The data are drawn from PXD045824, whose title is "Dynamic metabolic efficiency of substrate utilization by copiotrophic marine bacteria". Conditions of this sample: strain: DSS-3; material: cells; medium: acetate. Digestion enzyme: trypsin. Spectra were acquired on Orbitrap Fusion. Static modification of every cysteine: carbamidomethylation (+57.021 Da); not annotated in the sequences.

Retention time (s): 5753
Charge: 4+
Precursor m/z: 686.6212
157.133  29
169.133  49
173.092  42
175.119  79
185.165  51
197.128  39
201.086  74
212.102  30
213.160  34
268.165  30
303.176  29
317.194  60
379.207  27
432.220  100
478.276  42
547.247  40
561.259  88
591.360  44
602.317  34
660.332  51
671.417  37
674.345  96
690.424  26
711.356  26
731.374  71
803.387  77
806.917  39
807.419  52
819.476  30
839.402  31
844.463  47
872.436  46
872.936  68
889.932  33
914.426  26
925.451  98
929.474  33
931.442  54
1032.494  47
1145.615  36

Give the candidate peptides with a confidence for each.
AGLHVLVEKPVALNAAQTQEIEDAAR
Probability correct: 0.99
Close rivals: none in contention

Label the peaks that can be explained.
{"169.133": "PV-CO internal", "175.119": "y1", "185.165": "VL-CO internal", "197.128": "PV internal", "213.160": "VL internal", "268.165": "PVA internal", "317.194": "y3", "379.207": "b4", "432.220": "y4", "478.276": "b5", "561.259": "y5", "591.360": "b6", "674.345": "y6", "690.424": "b7", "803.387": "y7", "819.476": "b8", "914.426": "y8-NH3", "931.442": "y8", "1032.494": "y9"}

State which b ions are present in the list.
b4, b5, b6, b7 and b8.